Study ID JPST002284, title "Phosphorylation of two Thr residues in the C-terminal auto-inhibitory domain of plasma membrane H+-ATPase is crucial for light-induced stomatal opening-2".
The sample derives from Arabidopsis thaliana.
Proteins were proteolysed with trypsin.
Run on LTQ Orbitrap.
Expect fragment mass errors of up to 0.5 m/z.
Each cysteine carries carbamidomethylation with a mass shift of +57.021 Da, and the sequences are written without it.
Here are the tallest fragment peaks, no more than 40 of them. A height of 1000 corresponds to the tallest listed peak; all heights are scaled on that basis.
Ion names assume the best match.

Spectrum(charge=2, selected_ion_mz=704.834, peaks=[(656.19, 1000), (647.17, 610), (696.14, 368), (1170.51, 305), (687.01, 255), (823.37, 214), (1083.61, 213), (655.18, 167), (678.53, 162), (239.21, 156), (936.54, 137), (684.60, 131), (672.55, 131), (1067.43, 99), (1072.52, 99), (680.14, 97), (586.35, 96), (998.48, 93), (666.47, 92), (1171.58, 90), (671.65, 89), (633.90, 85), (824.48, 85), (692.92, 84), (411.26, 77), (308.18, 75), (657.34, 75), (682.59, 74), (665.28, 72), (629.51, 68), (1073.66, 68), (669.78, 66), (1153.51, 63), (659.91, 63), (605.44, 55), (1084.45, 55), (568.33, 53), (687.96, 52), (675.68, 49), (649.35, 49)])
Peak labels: y3 (411.26); y8 (823.37); y9 (936.54); y10 (1083.61); y11 (1170.51); b2 (239.21); b5 (586.35); b10 (998.48); y11-H3PO4 (1072.52); y11-NH3 (1153.51); y12-H3PO4 2+ (605.44); b3-H2O (308.18); b5-H2O (568.33); prec-H3PO4 2+ (656.19); prec-H2O 2+ (696.14); y8 isotope (824.48); y11-H3PO4 isotope (1073.66); y10 isotope (1084.45); y11 isotope (1171.58)
Best hit: THSFLGNGIAS[Phospho]PK, 99%
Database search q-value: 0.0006
Observed mass: 1407.653 Da
Order not shown by the fragments: T1-H2, G6-A10, S11-K13